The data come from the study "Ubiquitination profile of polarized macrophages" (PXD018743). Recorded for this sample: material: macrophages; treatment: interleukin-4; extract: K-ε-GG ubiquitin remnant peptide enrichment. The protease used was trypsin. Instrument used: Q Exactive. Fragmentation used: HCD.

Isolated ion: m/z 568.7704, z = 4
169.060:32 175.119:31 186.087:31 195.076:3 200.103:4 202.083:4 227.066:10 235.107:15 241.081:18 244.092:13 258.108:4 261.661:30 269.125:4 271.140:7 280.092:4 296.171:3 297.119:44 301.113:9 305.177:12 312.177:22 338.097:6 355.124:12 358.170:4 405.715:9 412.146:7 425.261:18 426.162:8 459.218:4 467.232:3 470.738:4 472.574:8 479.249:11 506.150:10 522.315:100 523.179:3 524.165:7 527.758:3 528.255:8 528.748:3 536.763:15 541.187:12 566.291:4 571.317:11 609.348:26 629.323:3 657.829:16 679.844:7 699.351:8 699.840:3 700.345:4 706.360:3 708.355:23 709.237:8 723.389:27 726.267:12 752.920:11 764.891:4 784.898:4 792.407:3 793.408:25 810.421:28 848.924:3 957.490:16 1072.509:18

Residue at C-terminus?
R, arginine.

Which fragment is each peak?
175.12 (y1 +R), 312.18 (y2 +H), 425.26 (y3 +L), 522.32 (y4 +P), 261.66 (y4++), 609.35 (y5 +S), 305.18 (y5++), 723.39 (y6 +N), 810.42 (y7 +S), 405.72 (y7++), 957.49 (y8 +F), 479.25 (y8++), 1072.51 (y9 +D), 536.76 (y9++), 657.83 (y10++ +K(gg)), 708.36 (y11++ +T), 472.57 (y11+++), 764.89 (y12++ +L), 793.41 (y13++ +G), 296.17 (y5-H2O++), 706.36 (y6-NH3), 792.41 (y7-H2O), 470.74 (y8-NH3++), 527.76 (y9-H2O++), 699.35 (y11-H2O++), 699.84 (y11-NH3++), 784.90 (y13-NH3++), 848.92 (y14-NH3++), 169.06 (b2-H2O), 297.12 (b3-H2O), 426.16 (b4-H2O), 541.19 (b5-H2O), 726.27 (b7-H2O), 186.09 (internal-GQ), 202.08 (internal-SN), 235.11 (internal-FS), 244.09 (internal-DQ), 258.11 (internal-QE), 301.11 (internal-DQG), 358.17 (internal-K(gg)D), 459.22 (internal-TK(gg)D), 700.35 (y11-NH3++ isotope)

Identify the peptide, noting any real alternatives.
* EGQEDQGLTK(gg)DFSNSPLHR	firm

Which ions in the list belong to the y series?
y1, y2, y3, y4, y5, y6, y7, y8, y9, y10, y11, y12 and y13.